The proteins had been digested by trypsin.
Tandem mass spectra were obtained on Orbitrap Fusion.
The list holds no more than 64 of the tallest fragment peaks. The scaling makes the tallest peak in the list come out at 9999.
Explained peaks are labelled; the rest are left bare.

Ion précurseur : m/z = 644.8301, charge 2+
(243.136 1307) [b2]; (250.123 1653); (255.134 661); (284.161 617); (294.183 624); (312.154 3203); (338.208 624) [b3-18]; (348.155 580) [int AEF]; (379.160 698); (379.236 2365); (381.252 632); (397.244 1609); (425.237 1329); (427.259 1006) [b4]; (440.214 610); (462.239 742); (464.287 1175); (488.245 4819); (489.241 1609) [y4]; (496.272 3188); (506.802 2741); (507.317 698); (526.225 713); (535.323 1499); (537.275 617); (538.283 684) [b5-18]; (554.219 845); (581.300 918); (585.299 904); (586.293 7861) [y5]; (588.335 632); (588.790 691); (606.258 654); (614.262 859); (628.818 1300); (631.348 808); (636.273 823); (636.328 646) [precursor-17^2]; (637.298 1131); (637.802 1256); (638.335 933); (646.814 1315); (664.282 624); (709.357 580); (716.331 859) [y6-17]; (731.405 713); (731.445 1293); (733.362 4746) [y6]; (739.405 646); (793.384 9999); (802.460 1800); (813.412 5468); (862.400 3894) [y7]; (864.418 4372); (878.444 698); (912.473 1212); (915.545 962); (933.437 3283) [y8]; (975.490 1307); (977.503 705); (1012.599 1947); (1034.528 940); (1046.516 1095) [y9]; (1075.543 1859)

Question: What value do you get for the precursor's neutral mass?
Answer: Mass (neutral) 1287.646 Da, computed as (m/z − 1.00728) × 2.

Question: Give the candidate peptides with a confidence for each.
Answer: ELLAEFPAENR
Match probability: 0.99
Likely co-fragmented peptide: SQYVYDAGFIK [z=2] - b3 (379.16), y4 (464.29), y5 (535.32), y7 (813.41), y9 (1075.54)